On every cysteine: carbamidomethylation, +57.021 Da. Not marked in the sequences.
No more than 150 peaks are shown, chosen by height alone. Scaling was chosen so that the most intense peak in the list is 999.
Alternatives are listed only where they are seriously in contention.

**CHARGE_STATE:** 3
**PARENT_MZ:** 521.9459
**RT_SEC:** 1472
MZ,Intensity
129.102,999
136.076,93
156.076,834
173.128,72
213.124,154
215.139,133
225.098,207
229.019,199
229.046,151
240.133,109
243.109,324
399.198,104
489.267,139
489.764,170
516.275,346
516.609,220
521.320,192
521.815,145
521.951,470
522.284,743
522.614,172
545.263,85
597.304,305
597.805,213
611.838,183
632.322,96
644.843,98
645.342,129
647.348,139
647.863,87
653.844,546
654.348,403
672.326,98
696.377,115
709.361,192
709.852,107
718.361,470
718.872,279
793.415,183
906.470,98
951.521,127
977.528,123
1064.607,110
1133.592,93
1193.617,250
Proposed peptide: KELSEALTRHGVSH (prob. 0.99)
Chemical formula: C66H110N22O22; Calculated mass: 1562.8165 Da; Precursor error: -0.4 ppm; Explained intensity: 55%; Bond coverage: 9 of 13; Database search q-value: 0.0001; Taxon: Homo sapiens; Neutral mass: 1562.816 Da
Fragment annotation:
y1 156.076
y12++ 653.844
y13++ 718.361
y12++ M+1 654.348
parent-NH3+++ 516.275
y2 243.109
y11++ 597.304
y11 1193.617
parent-NH3+++ M+1 516.609
y11++ M+1 597.805
y2-H2O 225.098
y13-H2O++ 709.361
y7 793.415
b11++ 611.838
y9++ 489.267
int(LT) 215.139
y12-NH3++ 645.342
y9 977.528
b13-NH3++ 696.377
b2-H2O 240.133
y13-NH3++ 709.852
y4 399.198
y12-H2O++ 644.843

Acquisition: Sample from Homo sapiens. Conditions of this sample: material: frontal cortex; clinical group: Alzheimer's disease. Peptides were produced with Lys-N as the protease. Instrument: Orbitrap Eclipse; fragmentation: HCD.